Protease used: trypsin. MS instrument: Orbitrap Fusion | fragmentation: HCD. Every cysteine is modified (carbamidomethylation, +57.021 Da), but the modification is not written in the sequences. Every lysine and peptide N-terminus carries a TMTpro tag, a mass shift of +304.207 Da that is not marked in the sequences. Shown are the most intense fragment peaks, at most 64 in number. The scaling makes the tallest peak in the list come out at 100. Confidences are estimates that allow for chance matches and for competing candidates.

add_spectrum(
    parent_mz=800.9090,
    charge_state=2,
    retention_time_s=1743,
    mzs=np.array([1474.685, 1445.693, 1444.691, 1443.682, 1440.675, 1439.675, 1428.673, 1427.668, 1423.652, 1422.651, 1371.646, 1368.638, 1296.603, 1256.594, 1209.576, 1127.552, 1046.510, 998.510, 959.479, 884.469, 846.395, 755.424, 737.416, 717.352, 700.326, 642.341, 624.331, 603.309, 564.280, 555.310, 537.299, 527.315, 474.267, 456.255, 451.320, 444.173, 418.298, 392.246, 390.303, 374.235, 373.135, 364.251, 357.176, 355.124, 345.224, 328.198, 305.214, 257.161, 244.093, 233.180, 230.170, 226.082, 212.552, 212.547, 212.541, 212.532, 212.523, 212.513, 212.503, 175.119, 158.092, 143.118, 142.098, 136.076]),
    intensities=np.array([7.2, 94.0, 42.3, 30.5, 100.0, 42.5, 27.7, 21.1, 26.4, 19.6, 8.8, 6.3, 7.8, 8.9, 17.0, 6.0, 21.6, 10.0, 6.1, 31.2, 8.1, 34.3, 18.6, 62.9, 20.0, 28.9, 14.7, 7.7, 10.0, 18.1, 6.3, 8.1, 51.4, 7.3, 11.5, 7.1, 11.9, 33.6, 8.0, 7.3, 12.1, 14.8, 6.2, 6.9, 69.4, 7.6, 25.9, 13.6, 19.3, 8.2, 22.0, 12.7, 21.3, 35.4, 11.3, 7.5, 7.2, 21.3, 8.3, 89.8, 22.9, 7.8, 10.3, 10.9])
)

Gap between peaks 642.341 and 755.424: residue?
The match is leucine or isoleucine (L/I): gap 113.083, residue mass 113.084.

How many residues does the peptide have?
It contains 11 residues.

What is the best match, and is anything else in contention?
* SYSLENEEAVR | very strong, 99%

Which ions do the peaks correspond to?
175.119	y_1
345.224	y_3
717.352	y_6
474.267	y_4
755.424	b_4
392.246	b_1
884.469	b_5
642.341	b_3
305.214	whole tag
158.092	y_1-NH3
1046.510	y_9
700.326	y_6-NH3
244.093	internal EN
737.416	b_4-H2O
555.310	b_2
1209.576	y_10
364.251	a_1
624.331	b_3-H2O
257.161	y_2-NH3
226.082	internal EN-H2O
373.135	internal ENE
136.076	imm(Y)
998.510	b_6
1256.594	b_8
846.395	y_7
527.315	a_2
603.309	y_5
328.198	y_3-NH3
456.255	y_4-H2O
444.173	internal NEEA
355.124	internal ENE-H2O
537.299	b_2-H2O
357.176	internal LEN
959.479	y_8
1127.552	b_7